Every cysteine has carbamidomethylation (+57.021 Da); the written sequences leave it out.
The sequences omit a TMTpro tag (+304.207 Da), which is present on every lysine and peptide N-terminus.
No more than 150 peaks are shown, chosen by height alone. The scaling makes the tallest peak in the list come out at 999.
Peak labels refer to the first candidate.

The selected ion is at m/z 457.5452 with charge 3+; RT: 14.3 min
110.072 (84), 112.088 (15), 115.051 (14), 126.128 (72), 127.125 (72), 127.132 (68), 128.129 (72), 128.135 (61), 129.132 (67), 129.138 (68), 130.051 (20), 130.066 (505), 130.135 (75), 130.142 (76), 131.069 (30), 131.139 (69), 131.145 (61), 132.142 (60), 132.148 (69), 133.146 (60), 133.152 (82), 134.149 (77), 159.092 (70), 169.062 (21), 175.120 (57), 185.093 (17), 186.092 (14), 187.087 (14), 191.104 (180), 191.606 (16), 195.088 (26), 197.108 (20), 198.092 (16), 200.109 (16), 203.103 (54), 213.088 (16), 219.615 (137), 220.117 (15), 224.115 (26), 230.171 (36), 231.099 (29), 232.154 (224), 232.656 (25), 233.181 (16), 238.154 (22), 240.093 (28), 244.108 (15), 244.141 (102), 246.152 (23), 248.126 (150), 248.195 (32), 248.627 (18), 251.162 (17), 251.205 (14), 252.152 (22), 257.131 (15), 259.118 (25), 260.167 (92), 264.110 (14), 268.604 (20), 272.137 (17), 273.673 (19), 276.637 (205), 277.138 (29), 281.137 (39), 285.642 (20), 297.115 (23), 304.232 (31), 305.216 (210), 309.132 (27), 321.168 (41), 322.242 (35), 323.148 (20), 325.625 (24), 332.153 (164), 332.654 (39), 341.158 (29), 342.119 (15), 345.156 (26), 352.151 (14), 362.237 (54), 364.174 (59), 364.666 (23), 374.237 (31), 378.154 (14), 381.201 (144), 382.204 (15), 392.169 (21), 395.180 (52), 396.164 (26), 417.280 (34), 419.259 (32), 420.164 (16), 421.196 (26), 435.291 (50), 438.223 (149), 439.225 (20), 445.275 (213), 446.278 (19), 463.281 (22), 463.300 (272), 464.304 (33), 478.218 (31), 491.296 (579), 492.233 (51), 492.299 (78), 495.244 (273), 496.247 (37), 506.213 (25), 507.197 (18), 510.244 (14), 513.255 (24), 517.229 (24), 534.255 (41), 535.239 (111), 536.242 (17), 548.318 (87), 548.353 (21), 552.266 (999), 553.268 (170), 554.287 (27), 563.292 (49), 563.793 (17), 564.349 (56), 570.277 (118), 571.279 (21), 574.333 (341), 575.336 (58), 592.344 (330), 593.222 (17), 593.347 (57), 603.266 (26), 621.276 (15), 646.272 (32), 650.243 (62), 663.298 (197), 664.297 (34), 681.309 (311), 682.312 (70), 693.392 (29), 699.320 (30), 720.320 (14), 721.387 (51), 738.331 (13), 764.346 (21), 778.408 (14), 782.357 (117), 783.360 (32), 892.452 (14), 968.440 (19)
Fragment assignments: y(1) +R (175.120) | y(2) +S[+79.9663] (342.119) | y(3)++ +H (240.093) | y(4)++ +G (268.604) | y(5) +G (593.222) | y(5)++ (297.115) | y(6) +G (650.243) | y(6)++ (325.625) | b(1) +W (491.296) | b(2) +T (592.344) | b(3) +E (721.387) | b(4) +G (778.408) | b(6) +GG (892.452) | y(2)-H3PO4 (244.141) | y(3)-H3PO4 (381.201) | y(3)-H3PO4++ (191.104) | y(4)-H3PO4 (438.223) | y(4)-H3PO4++ (219.615) | y(5)-H3PO4 (495.244) | y(5)-H3PO4++ (248.126) | y(6)-H3PO4 (552.266) | y(6)-H3PO4++ (276.637) | y(7)-H3PO4 (681.309) | y(7)-H3PO4++ (341.158) | y(8)-H3PO4 (782.357) | b(2)-H2O (574.333) | a(1) (463.300) | a(2) (564.349) | a(3) (693.392) | int. GG (115.051) | int. GH (195.088) | int. TE-CO (203.103) | int. TE-H2O (213.088) | int. TE (231.099) | int. GGGH (309.132) | immonium H (110.072) | immonium R-NH3 (112.088) | immonium W (159.092) | cleaved tag (305.216) | tag reporter (126.128) | tag reporter (127.125) | tag reporter (127.132) | tag reporter (128.129) | tag reporter (128.135) | tag reporter (129.132) | tag reporter (129.138) | tag reporter (130.135) | tag reporter (130.142) | tag reporter (131.139) | tag reporter (131.145) | tag reporter (132.142) | tag reporter (132.148) | tag reporter (133.146) | tag reporter (133.152) | tag reporter (134.149) | y(3)-H3PO4++ 13C (191.606) | y(4)-H3PO4++ 13C (220.117) | y(5)-H3PO4++ 13C (248.627) | y(6)-H3PO4++ 13C (277.138) | y(3)-H3PO4 13C (382.204) | y(4)-H3PO4 13C (439.225) | a(1) 13C (464.304) | b(1) 13C (492.299) | y(5)-H3PO4 13C (496.247) | y(6)-H3PO4 13C (553.268) | b(2)-H2O 13C (575.336) | b(2) 13C (593.347) | y(7)-H3PO4 13C (682.312) | y(8)-H3PO4 13C (783.360)
Best hit: WTEGGGHS[+79.9663]R (very high, 99%)
Formula: C49[13C]7H85N16[15N]2O20P
Calculated monoisotopic mass: 1369.6101 Da
Precursor mass error: +2.7 ppm
Intensity explained: 66%
Bond coverage: 8 of 8
Taxon: Mus musculus
Precursor neutral mass: 1369.614 Da
Stretches of unproven order: none

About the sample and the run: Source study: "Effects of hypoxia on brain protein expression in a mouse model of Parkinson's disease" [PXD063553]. Species of origin: Mus musculus. Recorded for this sample: strain: C57BL/6J; material: substantia nigra; extract: phosphopeptide enrichment (Fe-NTA); method: TMTpro multiplex, Orbitrap LC-MS/MS; mixed conditions: alpha-synuclein monomer or preformed fibril injection, normoxia (21% oxygen) or hypoxia (11% oxygen). Protease used: trypsin. For these spectra the fragmentation method was HCD.